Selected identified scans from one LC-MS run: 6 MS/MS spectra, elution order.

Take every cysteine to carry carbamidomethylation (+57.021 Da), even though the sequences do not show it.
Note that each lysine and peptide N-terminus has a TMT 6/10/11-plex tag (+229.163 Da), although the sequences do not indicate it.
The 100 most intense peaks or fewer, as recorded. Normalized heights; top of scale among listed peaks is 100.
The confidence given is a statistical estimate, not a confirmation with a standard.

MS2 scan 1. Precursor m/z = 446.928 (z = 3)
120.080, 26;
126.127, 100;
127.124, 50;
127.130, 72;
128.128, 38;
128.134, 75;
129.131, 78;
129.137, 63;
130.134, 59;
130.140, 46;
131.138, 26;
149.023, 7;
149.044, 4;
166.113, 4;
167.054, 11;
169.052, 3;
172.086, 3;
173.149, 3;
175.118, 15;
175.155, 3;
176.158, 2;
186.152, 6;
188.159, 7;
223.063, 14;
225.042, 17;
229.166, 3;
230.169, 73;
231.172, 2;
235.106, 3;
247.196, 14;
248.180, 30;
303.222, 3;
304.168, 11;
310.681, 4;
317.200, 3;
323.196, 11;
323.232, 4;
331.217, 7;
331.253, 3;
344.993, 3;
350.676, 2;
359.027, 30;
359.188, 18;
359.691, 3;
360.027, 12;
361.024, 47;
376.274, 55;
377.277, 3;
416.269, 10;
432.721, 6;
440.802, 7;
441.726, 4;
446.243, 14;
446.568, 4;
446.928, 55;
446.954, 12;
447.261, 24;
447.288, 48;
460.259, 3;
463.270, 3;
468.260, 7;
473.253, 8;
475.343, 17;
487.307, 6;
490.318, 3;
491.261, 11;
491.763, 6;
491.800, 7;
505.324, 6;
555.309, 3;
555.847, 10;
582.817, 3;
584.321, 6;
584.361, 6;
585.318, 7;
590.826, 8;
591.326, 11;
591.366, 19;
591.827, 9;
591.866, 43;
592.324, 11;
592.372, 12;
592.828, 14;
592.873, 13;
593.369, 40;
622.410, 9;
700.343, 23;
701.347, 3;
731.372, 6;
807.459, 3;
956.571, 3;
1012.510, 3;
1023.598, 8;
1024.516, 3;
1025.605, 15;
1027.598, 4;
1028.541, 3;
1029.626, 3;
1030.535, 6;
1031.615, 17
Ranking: {"TDRDFVK": "90%"}
Matched peaks:
- 376.274: y1
- 475.343: y2
- 622.410: y3
- 331.217: b1
- 359.188: b4 2+
- 432.721: b5 2+
- 585.318: b3-NH3
- 700.343: b4-NH3
- 350.676: b4-NH3 2+
- 473.253: b6-H2O 2+
- 303.222: a1
- 446.928: precursor 3+
- 120.080: imm F
- 230.169: whole tag
- 126.127: reporter ion
- 127.124: reporter ion
- 127.130: reporter ion
- 128.128: reporter ion
- 128.134: reporter ion
- 129.131: reporter ion
- 129.137: reporter ion
- 130.134: reporter ion
- 130.140: reporter ion
- 131.138: reporter ion
- 231.172: whole tag 13C
- 359.691: b4 2+ 13C
- 377.277: y1 13C
- 447.261: precursor 3+ 13C
- 701.347: b4-NH3 13C

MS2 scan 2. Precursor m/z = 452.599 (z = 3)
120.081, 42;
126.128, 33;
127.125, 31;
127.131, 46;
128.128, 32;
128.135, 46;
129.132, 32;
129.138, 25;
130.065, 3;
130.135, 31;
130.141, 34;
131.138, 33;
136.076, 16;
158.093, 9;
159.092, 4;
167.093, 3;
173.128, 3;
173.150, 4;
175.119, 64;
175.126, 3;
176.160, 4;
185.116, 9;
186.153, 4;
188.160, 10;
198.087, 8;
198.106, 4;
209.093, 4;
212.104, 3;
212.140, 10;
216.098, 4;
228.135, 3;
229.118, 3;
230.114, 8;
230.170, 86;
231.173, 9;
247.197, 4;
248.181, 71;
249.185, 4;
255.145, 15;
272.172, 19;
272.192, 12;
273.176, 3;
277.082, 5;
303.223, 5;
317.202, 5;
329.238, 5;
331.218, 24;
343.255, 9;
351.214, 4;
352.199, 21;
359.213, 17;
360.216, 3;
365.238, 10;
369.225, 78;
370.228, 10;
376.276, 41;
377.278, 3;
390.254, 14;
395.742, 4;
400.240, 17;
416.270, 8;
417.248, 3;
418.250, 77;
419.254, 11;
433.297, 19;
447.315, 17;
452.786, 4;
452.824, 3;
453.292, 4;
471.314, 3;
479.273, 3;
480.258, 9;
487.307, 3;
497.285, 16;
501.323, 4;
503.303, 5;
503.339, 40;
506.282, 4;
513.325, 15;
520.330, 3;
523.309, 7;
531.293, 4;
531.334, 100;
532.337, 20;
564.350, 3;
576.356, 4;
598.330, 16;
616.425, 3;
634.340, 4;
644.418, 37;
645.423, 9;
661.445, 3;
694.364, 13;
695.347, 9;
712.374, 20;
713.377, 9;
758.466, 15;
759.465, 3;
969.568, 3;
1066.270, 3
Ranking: {"TSLLNTQPPR": "99%"}
Matched peaks:
- 175.119: y1
- 272.172: y2
- 369.225: y3
- 185.116: y3 2+
- 497.285: y4
- 598.330: y5
- 712.374: y6
- 331.218: b1
- 418.250: b2
- 531.334: b3
- 644.418: b4
- 758.466: b5
- 158.093: y1-NH3
- 255.145: y2-NH3
- 351.214: y3-H2O
- 352.199: y3-NH3
- 479.273: y4-H2O
- 480.258: y4-NH3
- 694.364: y6-H2O
- 695.347: y6-NH3
- 400.240: b2-H2O
- 513.325: b3-H2O
- 303.223: a1
- 390.254: a2
- 503.339: a3
- 616.425: a4
- 198.087: int. NT-H2O
- 212.104: int. TQ-H2O
- 216.098: int. NT
- 228.135: int. LN
- 230.114: int. TQ
- 230.170: whole tag
- 126.128: reporter ion
- 127.125: reporter ion
- 127.131: reporter ion
- 128.128: reporter ion
- 128.135: reporter ion
- 129.132: reporter ion
- 129.138: reporter ion
- 130.135: reporter ion
- 130.141: reporter ion
- 131.138: reporter ion
- 231.173: whole tag 13C
- 273.176: y2 13C
- 370.228: y3 13C
- 419.254: b2 13C
- 532.337: b3 13C
- 645.423: b4 13C
- 713.377: y6 13C
- 759.465: b5 13C

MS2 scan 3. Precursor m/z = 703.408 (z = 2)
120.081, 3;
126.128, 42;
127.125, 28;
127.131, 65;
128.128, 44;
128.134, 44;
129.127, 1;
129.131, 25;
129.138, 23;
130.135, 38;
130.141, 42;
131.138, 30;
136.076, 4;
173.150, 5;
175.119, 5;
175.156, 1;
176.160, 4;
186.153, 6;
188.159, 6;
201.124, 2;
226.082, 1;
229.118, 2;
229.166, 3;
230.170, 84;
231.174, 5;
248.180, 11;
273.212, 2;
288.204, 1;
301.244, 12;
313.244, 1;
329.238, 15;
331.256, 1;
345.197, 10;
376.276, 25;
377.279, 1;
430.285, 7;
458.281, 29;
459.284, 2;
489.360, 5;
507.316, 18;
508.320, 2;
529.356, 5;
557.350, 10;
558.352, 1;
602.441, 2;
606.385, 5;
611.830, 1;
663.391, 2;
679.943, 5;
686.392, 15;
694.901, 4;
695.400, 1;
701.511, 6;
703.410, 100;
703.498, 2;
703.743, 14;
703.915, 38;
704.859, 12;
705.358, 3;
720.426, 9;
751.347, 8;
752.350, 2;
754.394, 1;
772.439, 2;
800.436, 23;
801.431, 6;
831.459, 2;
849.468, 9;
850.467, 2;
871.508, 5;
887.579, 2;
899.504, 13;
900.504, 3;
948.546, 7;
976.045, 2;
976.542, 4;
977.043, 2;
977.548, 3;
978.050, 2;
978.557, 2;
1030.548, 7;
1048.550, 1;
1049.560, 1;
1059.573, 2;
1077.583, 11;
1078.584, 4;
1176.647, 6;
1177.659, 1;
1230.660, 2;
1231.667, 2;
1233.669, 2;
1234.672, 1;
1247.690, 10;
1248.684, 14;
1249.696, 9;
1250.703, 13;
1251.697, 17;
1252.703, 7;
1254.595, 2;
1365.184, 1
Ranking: {"VEVENVMK": "99%"}
Matched peaks:
- 376.276: y1
- 507.316: y2
- 606.385: y3
- 720.426: y4
- 849.468: y5
- 948.546: y6
- 1077.583: y7
- 329.238: b1
- 458.281: b2
- 557.350: b3
- 686.392: b4
- 800.436: b5
- 899.504: b6
- 1030.548: b7
- 831.459: y5-H2O
- 1059.573: y7-H2O
- 301.244: a1
- 430.285: a2
- 529.356: a3
- 772.439: a5
- 871.508: a6
- 694.901: precursor-NH3 2+
- 703.410: precursor 2+
- 201.124: int. EV-CO
- 229.118: int. EV
- 230.170: whole tag
- 126.128: reporter ion
- 127.125: reporter ion
- 127.131: reporter ion
- 128.128: reporter ion
- 128.134: reporter ion
- 129.127: reporter ion
- 129.131: reporter ion
- 129.138: reporter ion
- 130.135: reporter ion
- 130.141: reporter ion
- 131.138: reporter ion
- 231.174: whole tag 13C
- 377.279: y1 13C
- 459.284: b2 13C
- 508.320: y2 13C
- 558.352: b3 13C
- 695.400: precursor-NH3 2+ 13C
- 703.915: precursor 2+ 13C
- 850.467: y5 13C
- 900.504: b6 13C
- 1078.584: y7 13C

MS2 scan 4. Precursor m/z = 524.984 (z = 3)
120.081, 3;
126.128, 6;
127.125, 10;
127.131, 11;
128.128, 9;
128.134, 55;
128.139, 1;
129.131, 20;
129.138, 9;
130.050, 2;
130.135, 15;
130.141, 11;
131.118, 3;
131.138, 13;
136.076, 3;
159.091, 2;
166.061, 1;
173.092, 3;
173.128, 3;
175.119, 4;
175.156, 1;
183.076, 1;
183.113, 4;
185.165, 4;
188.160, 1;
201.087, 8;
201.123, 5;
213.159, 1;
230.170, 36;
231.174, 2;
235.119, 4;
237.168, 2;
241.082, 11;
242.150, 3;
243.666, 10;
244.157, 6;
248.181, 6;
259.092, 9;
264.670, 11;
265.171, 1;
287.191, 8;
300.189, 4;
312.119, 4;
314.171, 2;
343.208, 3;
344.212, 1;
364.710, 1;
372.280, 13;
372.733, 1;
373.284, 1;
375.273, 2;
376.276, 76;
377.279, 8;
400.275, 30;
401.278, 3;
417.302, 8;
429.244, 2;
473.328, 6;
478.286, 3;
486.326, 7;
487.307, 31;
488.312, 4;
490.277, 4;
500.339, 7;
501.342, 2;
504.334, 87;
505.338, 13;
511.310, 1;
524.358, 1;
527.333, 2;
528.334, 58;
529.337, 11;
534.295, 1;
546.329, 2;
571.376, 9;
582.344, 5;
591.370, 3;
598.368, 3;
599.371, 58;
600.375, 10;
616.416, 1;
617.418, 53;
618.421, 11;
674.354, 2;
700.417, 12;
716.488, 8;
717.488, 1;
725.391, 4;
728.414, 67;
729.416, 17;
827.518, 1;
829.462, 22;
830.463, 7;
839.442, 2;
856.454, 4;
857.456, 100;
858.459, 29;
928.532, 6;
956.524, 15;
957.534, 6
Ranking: {"GIQAEEVLQK": "99%"}
Matched peaks:
- 376.276: y1
- 504.334: y2
- 617.418: y3
- 716.488: y4
- 287.191: b1
- 400.275: b2
- 528.334: b3
- 599.371: b4
- 728.414: b5
- 857.456: b6
- 956.524: b7
- 486.326: y2-H2O
- 487.307: y2-NH3
- 244.157: y2-NH3 2+
- 827.518: y5-H2O
- 511.310: b3-NH3
- 582.344: b4-NH3
- 839.442: b6-H2O
- 372.280: a2
- 500.339: a3
- 571.376: a4
- 700.417: a5
- 829.462: a6
- 928.532: a7
- 173.092: int. AE-CO
- 183.076: int. AE-H2O
- 185.165: int. VL-CO
- 201.087: int. AE
- 213.159: int. VL
- 241.082: int. EE-H2O
- 242.150: int. IQ
- 259.092: int. EE
- 230.170: whole tag
- 126.128: reporter ion
- 127.125: reporter ion
- 127.131: reporter ion
- 128.128: reporter ion
- 128.134: reporter ion
- 128.139: reporter ion
- 129.131: reporter ion
- 129.138: reporter ion
- 130.135: reporter ion
- 130.141: reporter ion
- 131.138: reporter ion
- 231.174: whole tag 13C
- 373.284: a2 13C
- 377.279: y1 13C
- 401.278: b2 13C
- 488.312: y2-NH3 13C
- 501.342: a3 13C
- 505.338: y2 13C
- 529.337: b3 13C
- 600.375: b4 13C
- 618.421: y3 13C
- 717.488: y4 13C
- 729.416: b5 13C
- 830.463: a6 13C
- 858.459: b6 13C
- 957.534: b7 13C

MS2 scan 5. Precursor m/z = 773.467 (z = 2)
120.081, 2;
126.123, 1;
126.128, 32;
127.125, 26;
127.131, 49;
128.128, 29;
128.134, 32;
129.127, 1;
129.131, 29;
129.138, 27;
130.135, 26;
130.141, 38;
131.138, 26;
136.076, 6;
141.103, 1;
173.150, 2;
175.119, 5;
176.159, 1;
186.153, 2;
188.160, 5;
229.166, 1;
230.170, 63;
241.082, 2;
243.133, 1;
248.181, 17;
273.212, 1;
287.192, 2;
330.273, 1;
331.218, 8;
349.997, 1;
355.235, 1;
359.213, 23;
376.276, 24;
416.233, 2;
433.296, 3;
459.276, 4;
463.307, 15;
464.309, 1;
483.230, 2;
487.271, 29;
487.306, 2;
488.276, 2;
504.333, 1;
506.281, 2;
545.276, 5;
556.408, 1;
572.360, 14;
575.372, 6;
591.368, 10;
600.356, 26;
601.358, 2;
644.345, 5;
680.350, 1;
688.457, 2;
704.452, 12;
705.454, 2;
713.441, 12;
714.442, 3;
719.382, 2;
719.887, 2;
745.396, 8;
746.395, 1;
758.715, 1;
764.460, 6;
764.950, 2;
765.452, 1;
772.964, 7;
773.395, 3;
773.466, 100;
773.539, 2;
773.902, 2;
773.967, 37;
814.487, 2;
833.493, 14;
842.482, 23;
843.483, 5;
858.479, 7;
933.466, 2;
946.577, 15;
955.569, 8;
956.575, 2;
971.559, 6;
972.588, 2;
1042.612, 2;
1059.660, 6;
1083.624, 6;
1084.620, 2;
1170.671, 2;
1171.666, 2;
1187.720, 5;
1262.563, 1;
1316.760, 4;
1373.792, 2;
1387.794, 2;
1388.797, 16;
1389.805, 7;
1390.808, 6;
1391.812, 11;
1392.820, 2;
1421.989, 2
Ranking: {"EQIIELQSK": "99%"}
Matched peaks:
- 376.276: y1
- 463.307: y2
- 591.368: y3
- 704.452: y4
- 833.493: y5
- 946.577: y6
- 1059.660: y7
- 1187.720: y8
- 359.213: b1
- 487.271: b2
- 600.356: b3
- 713.441: b4
- 842.482: b5
- 955.569: b6
- 1083.624: b7
- 331.218: a1
- 459.276: a2
- 572.360: a3
- 814.487: a5
- 764.460: precursor-H2O 2+
- 764.950: precursor-NH3 2+
- 773.466: precursor 2+
- 243.133: int. IE
- 355.235: int. QII
- 230.170: whole tag
- 126.123: reporter ion
- 126.128: reporter ion
- 127.125: reporter ion
- 127.131: reporter ion
- 128.128: reporter ion
- 128.134: reporter ion
- 129.127: reporter ion
- 129.131: reporter ion
- 129.138: reporter ion
- 130.135: reporter ion
- 130.141: reporter ion
- 131.138: reporter ion
- 464.309: y2 13C
- 488.276: b2 13C
- 601.358: b3 13C
- 705.454: y4 13C
- 714.442: b4 13C
- 765.452: precursor-NH3 2+ 13C
- 773.967: precursor 2+ 13C
- 843.483: b5 13C
- 956.575: b6 13C
- 1084.620: b7 13C

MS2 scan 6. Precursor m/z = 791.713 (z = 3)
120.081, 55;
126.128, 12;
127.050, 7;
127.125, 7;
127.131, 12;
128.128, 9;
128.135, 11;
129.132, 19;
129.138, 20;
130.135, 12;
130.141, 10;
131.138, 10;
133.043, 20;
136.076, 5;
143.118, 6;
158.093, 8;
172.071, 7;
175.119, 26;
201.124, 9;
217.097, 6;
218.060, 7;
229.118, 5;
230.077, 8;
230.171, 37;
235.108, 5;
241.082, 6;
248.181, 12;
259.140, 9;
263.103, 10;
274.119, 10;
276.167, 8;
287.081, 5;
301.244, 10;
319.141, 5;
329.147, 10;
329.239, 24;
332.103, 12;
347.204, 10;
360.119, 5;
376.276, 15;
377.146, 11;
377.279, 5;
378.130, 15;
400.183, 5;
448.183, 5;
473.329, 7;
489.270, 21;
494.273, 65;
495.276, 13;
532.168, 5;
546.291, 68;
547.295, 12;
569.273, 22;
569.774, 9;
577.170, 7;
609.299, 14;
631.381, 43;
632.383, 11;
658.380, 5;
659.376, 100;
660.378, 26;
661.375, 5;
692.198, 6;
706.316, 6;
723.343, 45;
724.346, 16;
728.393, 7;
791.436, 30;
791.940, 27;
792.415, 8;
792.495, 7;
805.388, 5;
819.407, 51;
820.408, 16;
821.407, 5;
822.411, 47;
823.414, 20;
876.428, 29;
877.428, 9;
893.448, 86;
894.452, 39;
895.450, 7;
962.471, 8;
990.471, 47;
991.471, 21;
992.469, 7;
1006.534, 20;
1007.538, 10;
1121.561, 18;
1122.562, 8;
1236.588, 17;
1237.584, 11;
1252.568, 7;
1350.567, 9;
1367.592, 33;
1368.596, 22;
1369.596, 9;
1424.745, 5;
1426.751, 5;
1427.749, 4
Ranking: {"VCGLCGNFDDIAVNDFATR": "99%"}
Matched peaks:
- 175.119: y1
- 276.167: y2
- 347.204: y3
- 494.273: y4
- 609.299: y5
- 723.343: y6
- 822.411: y7
- 893.448: y8
- 1006.534: y9
- 1121.561: y10
- 1236.588: y11
- 329.239: b1
- 489.270: b2
- 546.291: b3
- 659.376: b4
- 819.407: b5
- 876.428: b6
- 990.471: b7
- 1252.568: b9
- 1367.592: b10
- 158.093: y1-NH3
- 259.140: y2-NH3
- 706.316: y6-NH3
- 805.388: y7-NH3
- 1350.567: b10-NH3
- 301.244: a1
- 631.381: a4
- 962.471: a7
- 172.071: int. GN
- 201.124: int. DI-CO
- 218.060: int. CG
- 229.118: int. DI
- 230.077: int. ND
- 235.108: int. FD-CO
- 263.103: int. FD
- 319.141: int. GNF
- 329.147: int. VND
- 332.103: int. CGN
- 377.146: int. NFD
- 378.130: int. FDD
- 400.183: int. AVND
- 448.183: int. NDFA
- 120.081: imm F
- 133.043: imm C(cam)
- 230.171: whole tag
- 126.128: reporter ion
- 127.125: reporter ion
- 127.131: reporter ion
- 128.128: reporter ion
- 128.135: reporter ion
- 129.132: reporter ion
- 129.138: reporter ion
- 130.135: reporter ion
- 130.141: reporter ion
- 131.138: reporter ion
- 495.276: y4 13C
- 547.295: b3 13C
- 632.383: a4 13C
- 660.378: b4 13C
- 661.375: b4 13C2
- 724.346: y6 13C
- 820.408: b5 13C
- 821.407: b5 13C2
- 823.414: y7 13C
- 877.428: b6 13C
- 894.452: y8 13C
- 895.450: y8 13C2
- 991.471: b7 13C
- 992.469: b7 13C2
- 1007.538: y9 13C
- 1122.562: y10 13C
- 1237.584: y11 13C
- 1368.596: b10 13C
- 1369.596: b10 13C2

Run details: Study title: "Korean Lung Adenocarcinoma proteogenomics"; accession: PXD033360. Organism(s): Homo sapiens. The sample: material: lung tissue; clinical group: never-smoker lung adenocarcinoma without EGFR or ALK alteration; extract: tryptic peptides, high-pH reversed-phase fraction, global proteome; fraction: 10. Proteolysis was carried out with trypsin. Instrument and fragmentation method: Q Exactive, HCD.